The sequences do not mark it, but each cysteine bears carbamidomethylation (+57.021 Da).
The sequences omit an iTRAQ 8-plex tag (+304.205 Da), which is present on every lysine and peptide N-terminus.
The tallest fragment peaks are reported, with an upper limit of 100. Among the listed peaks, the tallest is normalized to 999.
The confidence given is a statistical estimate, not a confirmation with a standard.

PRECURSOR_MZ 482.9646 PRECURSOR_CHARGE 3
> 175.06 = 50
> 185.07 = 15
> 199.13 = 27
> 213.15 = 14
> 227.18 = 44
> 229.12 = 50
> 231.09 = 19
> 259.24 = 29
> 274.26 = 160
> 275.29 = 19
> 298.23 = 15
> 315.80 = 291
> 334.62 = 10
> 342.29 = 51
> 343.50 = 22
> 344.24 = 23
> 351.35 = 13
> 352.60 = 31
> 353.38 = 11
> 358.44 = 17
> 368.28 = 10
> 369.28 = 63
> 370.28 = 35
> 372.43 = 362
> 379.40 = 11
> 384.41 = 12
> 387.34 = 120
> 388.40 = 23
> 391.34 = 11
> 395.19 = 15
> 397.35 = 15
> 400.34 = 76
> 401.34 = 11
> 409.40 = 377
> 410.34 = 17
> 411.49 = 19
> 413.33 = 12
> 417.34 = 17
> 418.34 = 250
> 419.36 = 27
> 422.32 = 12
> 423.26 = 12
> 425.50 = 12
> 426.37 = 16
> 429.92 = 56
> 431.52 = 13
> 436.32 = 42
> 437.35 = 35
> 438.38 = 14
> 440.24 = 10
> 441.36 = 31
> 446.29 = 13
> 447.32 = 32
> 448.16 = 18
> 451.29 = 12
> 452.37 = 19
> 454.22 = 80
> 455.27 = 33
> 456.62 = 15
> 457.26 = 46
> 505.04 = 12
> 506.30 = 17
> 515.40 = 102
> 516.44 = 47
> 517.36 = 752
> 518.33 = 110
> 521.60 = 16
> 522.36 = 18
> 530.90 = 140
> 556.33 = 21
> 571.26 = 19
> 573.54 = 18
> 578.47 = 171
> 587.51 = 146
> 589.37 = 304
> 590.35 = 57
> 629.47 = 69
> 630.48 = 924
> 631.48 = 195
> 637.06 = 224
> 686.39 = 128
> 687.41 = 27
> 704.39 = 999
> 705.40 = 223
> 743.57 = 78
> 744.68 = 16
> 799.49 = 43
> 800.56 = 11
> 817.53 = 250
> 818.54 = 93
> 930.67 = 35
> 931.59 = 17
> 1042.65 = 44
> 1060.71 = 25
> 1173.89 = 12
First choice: IVLIDDSIVR
Confidence in the match: high
Modifications: only the fixed ones; Formula: C58[13C]7H115N16[15N]O19; Theoretical neutral mass: 1445.8760 Da; Precursor error: -2.8 ppm; Explained intensity: 84%; Backbone bonds with an ion: 8 of 9; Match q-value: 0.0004; Neutral mass: 1445.872 Da; Stretches of unproven order: D6-S7
Interpreted peaks: {"704.39": "y6", "630.48": "b3", "517.36": "b2", "409.40": "y7^2", "372.43": "b4^2", "589.37": "y5", "315.80": "b3^2", "418.34": "b1", "817.53": "y7", "637.06": "b9^2", "705.40": "y6+i", "631.48": "b3+i", "578.47": "b8-H2O^2", "274.26": "y2", "587.51": "b8^2", "530.90": "b7^2", "686.39": "y6-H2O", "387.34": "y3", "518.33": "b2+i", "515.40": "y9^2", "818.54": "y7+i", "743.57": "b4", "400.34": "y7-H2O^2", "369.28": "y3-H2O", "590.35": "y5+i", "429.92": "b5^2", "175.06": "y1", "1042.65": "b7-H2O", "799.49": "y7-H2O", "930.67": "y8", "419.36": "b1+i", "1060.71": "b7", "388.40": "y3+i", "931.59": "y8+i", "744.68": "b4+i", "800.56": "y7-H2O+i"}

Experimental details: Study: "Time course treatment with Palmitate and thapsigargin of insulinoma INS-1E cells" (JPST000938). In terms of species, the sample is from Rattus rattus. Experimental condition: material: INS-1E insulinoma cells; strain: INS-1E. Enzyme used for proteolysis: trypsin. Peptides were fragmented with CID and the spectra were recorded on LTQ Orbitrap Velos. Fragments were measured at unit resolution, so match them within 0.5 m/z.